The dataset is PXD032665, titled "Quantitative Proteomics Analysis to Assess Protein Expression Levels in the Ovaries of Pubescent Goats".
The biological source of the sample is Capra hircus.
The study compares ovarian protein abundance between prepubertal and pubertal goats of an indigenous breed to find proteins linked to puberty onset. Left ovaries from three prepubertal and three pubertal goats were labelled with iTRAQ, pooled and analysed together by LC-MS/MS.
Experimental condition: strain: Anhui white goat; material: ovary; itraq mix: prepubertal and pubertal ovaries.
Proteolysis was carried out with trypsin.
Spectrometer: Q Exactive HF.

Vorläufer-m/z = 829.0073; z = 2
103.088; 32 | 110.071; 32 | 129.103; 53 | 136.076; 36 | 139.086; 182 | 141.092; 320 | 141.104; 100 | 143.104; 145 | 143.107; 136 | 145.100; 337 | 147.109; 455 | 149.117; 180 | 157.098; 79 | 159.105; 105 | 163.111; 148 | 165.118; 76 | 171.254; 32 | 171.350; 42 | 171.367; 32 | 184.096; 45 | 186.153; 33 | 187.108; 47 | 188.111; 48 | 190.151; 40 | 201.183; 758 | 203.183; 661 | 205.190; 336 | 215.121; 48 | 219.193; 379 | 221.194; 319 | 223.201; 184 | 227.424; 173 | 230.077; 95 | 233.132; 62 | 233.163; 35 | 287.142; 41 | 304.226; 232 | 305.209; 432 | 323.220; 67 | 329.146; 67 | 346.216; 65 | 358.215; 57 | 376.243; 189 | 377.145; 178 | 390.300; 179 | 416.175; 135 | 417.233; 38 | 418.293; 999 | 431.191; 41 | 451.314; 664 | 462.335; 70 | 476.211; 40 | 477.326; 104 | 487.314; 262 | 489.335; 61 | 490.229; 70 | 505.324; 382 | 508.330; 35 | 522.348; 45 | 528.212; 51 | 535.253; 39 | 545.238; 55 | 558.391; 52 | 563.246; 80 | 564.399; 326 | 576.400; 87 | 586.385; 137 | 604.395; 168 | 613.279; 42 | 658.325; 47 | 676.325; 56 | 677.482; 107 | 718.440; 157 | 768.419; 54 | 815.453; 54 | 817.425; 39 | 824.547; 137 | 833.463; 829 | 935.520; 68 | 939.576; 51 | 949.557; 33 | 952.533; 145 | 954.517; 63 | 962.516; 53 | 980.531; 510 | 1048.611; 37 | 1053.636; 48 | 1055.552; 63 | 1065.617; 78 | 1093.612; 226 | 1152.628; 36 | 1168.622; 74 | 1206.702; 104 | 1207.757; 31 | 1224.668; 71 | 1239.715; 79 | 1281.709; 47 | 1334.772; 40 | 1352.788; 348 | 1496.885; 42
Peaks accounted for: 451.314: y1 | 564.399: y2 | 677.482: y3 | 824.547: y4 | 939.576: y5 | 1239.715: y8 | 418.293: b1 | 505.324: b2 | 604.395: b3 | 718.440: b4 | 833.463: b5 | 980.531: b6 | 1093.612: b7 | 1206.702: b8 | 487.314: b2-H2O | 586.385: b3-H2O | 815.453: b5-H2O | 962.516: b6-H2O | 390.300: a1 | 477.326: a2 | 576.400: a3 | 952.533: a6 | 1065.617: a7 | 329.146: int VND | 377.145: int NDF | 416.175: int SVND | 476.211: int VNDF | 490.229: int NDFI | 305.209: whole tag
ID: [iTRAQ8plex]-ISVNDFIIK[iTRAQ8plex]
Posterior probability: 90%
Alternative assignments: [iTRAQ8plex]-LSVNDFLLK[iTRAQ8plex] (10%)
Mass alone cannot separate the I and L versions.
Mods: an iTRAQ 8-plex tag on the N-terminus and an iTRAQ 8-plex tag on K9
Elemental formula: C63[13C]14H129N17[15N]2O20
Error: -4.3 ppm
Measured neutral mass: 1656.000 Da